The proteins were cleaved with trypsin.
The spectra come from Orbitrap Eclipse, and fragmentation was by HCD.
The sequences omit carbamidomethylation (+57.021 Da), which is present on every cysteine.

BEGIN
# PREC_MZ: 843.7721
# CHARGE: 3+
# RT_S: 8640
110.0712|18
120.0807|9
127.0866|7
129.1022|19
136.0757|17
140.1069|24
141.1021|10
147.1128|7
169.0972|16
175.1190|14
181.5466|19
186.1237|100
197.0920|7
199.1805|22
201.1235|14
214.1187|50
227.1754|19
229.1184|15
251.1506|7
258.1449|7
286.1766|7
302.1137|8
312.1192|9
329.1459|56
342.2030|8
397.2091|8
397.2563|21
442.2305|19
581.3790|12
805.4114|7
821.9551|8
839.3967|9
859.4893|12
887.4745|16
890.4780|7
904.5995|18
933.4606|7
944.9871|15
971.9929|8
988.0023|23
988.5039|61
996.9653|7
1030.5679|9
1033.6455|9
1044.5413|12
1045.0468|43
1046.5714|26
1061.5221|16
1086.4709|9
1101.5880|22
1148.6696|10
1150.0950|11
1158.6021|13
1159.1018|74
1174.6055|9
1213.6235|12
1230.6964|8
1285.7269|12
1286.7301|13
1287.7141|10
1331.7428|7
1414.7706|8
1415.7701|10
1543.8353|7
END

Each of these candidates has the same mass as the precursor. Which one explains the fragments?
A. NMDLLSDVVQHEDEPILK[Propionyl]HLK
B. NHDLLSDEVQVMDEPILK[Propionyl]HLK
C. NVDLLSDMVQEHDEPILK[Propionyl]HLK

Candidate C.

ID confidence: 90%
Peak labels: 110.0712 -> Imm-H | 129.1022 -> y1-H2O+ | 147.1128 -> y1+ | 186.1237 -> a2+ | 197.0920 -> b2-NH3+ | 214.1187 -> b2+ | 312.1192 -> b3-NH3+ | 329.1459 -> b3+ | 342.2030 -> int DLL | 397.2563 -> y3+ | 442.2305 -> b4+ | 581.3790 -> y4+ | 904.5995 -> y7+ | 988.0023 -> y16++ | 1033.6455 -> y8+ | 1044.5413 -> y17++ | 1148.6696 -> y9+ | 1150.0950 -> y19-NH3++ | 1158.6021 -> y19++ | 1285.7269 -> y10+ | 1286.7301 -> y10+ M+1 | 1414.7706 -> y11+ | 1415.7701 -> y11+ M+1